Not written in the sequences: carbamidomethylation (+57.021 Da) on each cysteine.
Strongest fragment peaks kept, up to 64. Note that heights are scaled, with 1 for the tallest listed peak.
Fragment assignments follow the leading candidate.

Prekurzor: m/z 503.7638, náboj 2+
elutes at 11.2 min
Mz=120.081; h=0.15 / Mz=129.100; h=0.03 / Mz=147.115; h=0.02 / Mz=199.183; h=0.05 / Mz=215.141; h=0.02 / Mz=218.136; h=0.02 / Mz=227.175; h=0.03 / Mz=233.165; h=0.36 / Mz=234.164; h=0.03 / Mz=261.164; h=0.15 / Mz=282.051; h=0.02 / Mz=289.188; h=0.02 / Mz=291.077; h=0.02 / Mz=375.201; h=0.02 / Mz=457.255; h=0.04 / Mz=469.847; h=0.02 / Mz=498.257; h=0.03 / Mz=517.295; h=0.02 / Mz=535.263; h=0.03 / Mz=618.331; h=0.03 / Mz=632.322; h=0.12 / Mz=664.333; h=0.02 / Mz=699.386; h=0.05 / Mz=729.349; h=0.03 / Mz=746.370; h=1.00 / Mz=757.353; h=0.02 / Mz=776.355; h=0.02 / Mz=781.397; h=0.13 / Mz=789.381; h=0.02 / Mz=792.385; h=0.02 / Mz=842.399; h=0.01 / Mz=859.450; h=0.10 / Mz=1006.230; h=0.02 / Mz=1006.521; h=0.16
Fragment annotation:
147.115  y1+
289.188  y3+
517.295  y5+
632.322  y6+
746.370  y7+
859.450  y8+
261.164  b2+
375.201  b3+
789.381  b7+
729.349  y7-NH3+
842.399  b8-H2O+
233.165  a2+
1006.521  parent+
120.081  Imm-F
Likeliest peptide: FINDEVAAK, 99%
Modified residues: none | Precursor error: -0.1 ppm | Explained intensity: 77% | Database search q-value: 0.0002 | Measured neutral mass: 1005.513 Da | Stretches of unproven order: E5-V6

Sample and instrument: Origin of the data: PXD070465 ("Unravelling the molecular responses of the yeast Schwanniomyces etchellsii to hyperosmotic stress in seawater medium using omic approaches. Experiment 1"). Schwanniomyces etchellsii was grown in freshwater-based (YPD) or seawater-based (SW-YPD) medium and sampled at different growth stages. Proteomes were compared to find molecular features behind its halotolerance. The sample: organism: Schwanniomyces etchellsii; strain: CECT 11406; material: yeast cells. The proteins underwent trypsin digestion. Instrument used: TripleTOF 6600+.